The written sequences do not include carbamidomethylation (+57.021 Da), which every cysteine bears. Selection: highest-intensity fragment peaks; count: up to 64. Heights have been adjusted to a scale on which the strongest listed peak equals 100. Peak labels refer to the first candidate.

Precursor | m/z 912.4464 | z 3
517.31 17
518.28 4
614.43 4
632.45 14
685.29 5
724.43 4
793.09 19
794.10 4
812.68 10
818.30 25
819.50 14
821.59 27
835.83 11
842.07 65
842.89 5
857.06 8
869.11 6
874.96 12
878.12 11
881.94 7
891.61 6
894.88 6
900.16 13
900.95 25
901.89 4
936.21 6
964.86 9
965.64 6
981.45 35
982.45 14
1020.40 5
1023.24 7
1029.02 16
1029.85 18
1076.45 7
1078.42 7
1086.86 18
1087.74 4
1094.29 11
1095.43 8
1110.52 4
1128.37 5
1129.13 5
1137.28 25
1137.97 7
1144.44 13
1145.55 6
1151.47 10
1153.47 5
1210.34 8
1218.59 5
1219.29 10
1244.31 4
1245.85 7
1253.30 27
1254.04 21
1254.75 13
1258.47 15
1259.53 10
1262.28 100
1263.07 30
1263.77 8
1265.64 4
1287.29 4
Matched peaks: y5 = 517.31, y6 +D = 632.45, y7 +W = 818.30, y8 +Y = 981.45, y9 +Y = 1144.44, y10 +N = 1258.47, y13²⁺ +PTQ = 793.09, y14²⁺ +G = 821.59, y15²⁺ +A = 857.06, y16²⁺ +S = 900.16, y17²⁺ +E = 964.86, y18²⁺ +K = 1029.02, y19²⁺ +D = 1086.86, y20²⁺ +T = 1137.28, y21²⁺ +Y = 1218.59, y22²⁺ +S = 1262.28, y22³⁺ = 842.07, y23³⁺ +V = 874.96, b10 = 1094.29, b11 +G = 1151.47, b16²⁺ = 878.12, b10-H2O = 1076.45, y5 iso1 = 518.28, y7 iso1 = 819.50, y8 iso1 = 982.45, b10 iso1 = 1095.43, y9 iso1 = 1145.55
Top candidate: LVSYTDKESAGPTQNYYWDNGKAK
P(correct): 0.99
Modified residues: none; Theoretical neutral mass: 2734.2875 Da; Share of listed intensity explained: 62%; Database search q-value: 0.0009; Protein's organism: Lactiplantibacillus plantarum; Measured neutral mass: 2734.317 Da; Residues whose order the peaks leave open: P12-Q14, N20-K24

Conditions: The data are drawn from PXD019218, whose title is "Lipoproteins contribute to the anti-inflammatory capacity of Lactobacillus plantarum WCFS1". Sample from Lactiplantibacillus plantarum WCFS1. Experimental condition: strain: WCFS1; material: culture supernatant proteins; medium: chemically defined medium; extract: TCA precipitation, SDS-PAGE gel slices; genotype: lgt deletion mutant; fraction: gel slice 5. Enzyme used for proteolysis: trypsin. For these measurements the instrument was LTQ Orbitrap and fragmentation was done by CID. Expect fragment mass errors of up to 0.5 m/z.